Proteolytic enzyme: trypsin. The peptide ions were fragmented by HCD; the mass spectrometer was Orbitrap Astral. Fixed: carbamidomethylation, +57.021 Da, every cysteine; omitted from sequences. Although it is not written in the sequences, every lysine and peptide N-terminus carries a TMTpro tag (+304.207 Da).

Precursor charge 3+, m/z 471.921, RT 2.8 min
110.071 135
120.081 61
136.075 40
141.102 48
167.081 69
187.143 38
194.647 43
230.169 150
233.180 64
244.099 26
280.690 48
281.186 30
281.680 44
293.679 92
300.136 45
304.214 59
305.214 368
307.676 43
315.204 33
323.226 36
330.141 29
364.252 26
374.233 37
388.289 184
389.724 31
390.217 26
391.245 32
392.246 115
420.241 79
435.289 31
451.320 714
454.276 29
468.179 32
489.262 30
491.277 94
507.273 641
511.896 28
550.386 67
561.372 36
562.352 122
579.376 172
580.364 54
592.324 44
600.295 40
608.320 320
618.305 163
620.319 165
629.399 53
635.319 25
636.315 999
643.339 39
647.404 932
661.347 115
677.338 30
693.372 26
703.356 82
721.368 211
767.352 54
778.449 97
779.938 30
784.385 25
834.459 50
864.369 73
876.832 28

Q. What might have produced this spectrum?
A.
1) SDEMN[Ammonia-loss]VK (fairly high)

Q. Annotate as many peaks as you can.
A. 305.214 is intact tag | 364.252 is a1 | 389.724 is y4++ | 392.246 is b1 | 451.320 is y1 | 489.262 is b2-H2O | 507.273 is b2 | 550.386 is y2 | 608.320 is a3 | 618.305 is b3-H2O | 636.315 is b3 | 647.404 is y3 | 767.352 is b4 | 778.449 is y4 | 864.369 is b5

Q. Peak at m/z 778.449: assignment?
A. m/z 778.449 corresponds to y4, i.e. the last 4 residues (MNVK), charge 1+.